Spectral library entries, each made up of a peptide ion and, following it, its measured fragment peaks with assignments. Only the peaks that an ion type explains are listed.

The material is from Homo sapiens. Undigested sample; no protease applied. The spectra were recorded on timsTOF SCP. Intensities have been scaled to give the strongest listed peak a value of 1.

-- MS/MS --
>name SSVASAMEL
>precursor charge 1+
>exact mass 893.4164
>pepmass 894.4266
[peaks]
345.18[0.160] [b4]
361.16[0.132] [int(ASAM)]
392.19[0.262] [y3]
414.20[0.296] [b5-H2O]
419.16[0.110] [int(SAME)]
432.22[0.225] [b5]
475.25[0.185] [a6]
485.24[1.000] [b6-H2O]
503.25[0.692] [b6]
532.24[0.134] [y5-H2O]
550.26[0.326] [y5]
606.29[0.174] [a7]
616.28[0.495] [b7-H2O]
621.29[0.220] [y6]
634.29[0.383] [b7]
735.35[0.146] [a8]
745.34[0.486] [b8-H2O]
763.33[0.455] [b8]
877.41[0.125] [p-NH3]
Certainty: high